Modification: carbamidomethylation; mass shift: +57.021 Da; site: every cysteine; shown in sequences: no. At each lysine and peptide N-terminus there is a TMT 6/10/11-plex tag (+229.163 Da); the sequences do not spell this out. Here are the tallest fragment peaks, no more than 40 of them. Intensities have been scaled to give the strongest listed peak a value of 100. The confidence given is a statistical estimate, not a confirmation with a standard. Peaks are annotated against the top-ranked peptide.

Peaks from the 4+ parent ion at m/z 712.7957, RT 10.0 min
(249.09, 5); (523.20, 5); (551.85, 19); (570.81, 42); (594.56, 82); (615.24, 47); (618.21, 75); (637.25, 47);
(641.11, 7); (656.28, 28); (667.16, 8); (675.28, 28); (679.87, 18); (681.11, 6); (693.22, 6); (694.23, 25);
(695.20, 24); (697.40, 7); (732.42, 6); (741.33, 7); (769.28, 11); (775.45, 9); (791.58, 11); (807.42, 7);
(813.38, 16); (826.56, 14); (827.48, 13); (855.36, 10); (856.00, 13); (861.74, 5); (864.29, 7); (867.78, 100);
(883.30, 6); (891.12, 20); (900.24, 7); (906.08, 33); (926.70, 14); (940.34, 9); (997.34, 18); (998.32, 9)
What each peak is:
- 249.09: y2
- 694.23: y6-H2O
- 769.28: y7
- 775.45: a6
- 791.58: b17++
- 855.36: b19++
- 883.30: y9
- 891.12: b20++
- 926.70: b21++
- 940.34: y10
- 997.34: y11
- 998.32: y11 iso1
Interpretation: TDNAGDQHGGGGGGGGGAGAAGGGGGGENYDD (90%)
Modifications: only the fixed ones
Error: +0.8 ppm
Intensity explained: 18%
Bond coverage: 8 of 31
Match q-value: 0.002
Species: Homo sapiens
Order taken from the database: T1-G17, A18-G19, G26-Y30

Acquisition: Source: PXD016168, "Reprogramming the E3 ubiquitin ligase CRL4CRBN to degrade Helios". The sample originates from Homo sapiens. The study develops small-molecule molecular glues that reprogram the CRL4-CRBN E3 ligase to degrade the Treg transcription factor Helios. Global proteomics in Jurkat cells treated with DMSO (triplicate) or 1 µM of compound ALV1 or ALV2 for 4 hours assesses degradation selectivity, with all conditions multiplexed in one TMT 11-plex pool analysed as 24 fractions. The sample: run type: fraction series; strain: Jurkat; material: cells; health: T-cell acute lymphoblastic leukemia cell line; time: 4 hours; tmt channels: vehicle (DMSO) x3, ALV1 1 µM, ALV2 1 µM; fraction: 3. Proteolysis was carried out with trypsin. Setup: Orbitrap Fusion Lumos, CID. Expect fragment mass errors of up to 0.5 m/z.